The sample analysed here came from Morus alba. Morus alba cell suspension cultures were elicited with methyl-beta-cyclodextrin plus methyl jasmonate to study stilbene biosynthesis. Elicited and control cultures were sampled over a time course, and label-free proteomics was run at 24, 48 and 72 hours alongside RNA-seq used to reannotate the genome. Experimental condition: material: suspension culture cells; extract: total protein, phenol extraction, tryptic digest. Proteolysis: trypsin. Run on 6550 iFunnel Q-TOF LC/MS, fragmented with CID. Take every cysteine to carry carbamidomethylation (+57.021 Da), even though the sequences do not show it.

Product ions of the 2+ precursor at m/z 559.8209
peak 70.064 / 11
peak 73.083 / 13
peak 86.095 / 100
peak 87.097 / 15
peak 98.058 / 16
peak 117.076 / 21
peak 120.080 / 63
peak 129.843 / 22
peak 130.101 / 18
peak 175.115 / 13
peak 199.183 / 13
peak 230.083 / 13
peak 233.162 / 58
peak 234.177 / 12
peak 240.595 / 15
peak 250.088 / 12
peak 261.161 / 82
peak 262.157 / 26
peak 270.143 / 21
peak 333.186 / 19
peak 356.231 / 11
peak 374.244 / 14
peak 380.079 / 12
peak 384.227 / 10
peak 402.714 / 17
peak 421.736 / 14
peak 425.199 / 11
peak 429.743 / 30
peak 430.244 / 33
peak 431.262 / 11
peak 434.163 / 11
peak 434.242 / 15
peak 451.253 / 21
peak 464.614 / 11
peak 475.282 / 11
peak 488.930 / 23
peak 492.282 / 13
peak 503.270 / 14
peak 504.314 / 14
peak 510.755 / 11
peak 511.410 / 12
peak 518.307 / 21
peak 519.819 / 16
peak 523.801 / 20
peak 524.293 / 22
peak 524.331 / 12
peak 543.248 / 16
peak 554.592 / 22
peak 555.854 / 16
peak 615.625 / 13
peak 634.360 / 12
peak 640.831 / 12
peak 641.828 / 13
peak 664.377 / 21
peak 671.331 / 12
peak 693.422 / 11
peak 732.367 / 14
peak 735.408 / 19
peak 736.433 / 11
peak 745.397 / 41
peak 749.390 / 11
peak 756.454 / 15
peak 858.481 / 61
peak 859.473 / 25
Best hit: LFLGNLQASR (high)
Molecular formula: C50H83N15O14; Backbone bonds with an ion: 5 of 9; Source protein: GDP-mannose 4,6-dehydratase (L484_026704, W9SD17); Observed mass: 1117.627 Da; Order not fixed by the main ion series: N5-Q7, A8-R10
Identified fragments: 86.095 is imm. L/I; 261.161 is b2; 120.080 is imm. F; 858.481 is y8; 233.162 is a2; 745.397 is y7; 429.743 is y8++; 333.186 is y3; 503.270 is y9++; 374.244 is b3; 431.262 is b4; 356.231 is b3-H2O